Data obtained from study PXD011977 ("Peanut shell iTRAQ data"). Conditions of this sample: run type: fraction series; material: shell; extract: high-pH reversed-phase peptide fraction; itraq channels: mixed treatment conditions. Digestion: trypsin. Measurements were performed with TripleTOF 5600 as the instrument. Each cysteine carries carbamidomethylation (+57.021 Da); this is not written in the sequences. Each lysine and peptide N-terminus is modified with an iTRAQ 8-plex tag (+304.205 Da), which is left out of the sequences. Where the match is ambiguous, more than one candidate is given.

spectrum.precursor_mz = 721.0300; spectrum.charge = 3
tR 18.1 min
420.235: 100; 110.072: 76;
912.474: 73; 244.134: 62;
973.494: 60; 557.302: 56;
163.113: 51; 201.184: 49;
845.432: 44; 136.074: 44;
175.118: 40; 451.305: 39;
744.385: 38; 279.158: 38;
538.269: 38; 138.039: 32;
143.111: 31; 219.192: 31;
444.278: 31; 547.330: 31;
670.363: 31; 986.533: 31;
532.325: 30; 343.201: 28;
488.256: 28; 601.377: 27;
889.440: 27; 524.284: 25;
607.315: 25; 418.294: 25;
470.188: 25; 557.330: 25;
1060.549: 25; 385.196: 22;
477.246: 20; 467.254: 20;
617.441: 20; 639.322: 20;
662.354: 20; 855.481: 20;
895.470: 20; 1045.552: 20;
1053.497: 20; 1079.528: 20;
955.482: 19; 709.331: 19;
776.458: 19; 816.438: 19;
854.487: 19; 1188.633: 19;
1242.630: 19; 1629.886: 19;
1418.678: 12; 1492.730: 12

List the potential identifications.
DHLQNYIQTHYTAPR
Assignment confidence: 0.99

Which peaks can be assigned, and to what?
110.072 = imm. H, 136.074 = imm. Y, 175.118 = y1, 279.158 = b2²⁺, 343.201 = int. IQT, 420.235 = b1, 538.269 = b6²⁺, 557.302 = b2, 607.315 = y5, 744.385 = y6, 845.432 = y7, 895.470 = b5-NH3, 912.474 = b5, 955.482 = y8-H2O, 973.494 = y8, 1188.633 = b7

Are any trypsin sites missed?
None present.

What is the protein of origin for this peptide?
mitochondrial processing peptidase (Ahy_A07g036377, A0A445CG04), residues 263 to 277 (other genes whose proteins hold it: 1).

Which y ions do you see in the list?
y1, y5, y6, y7 and y8.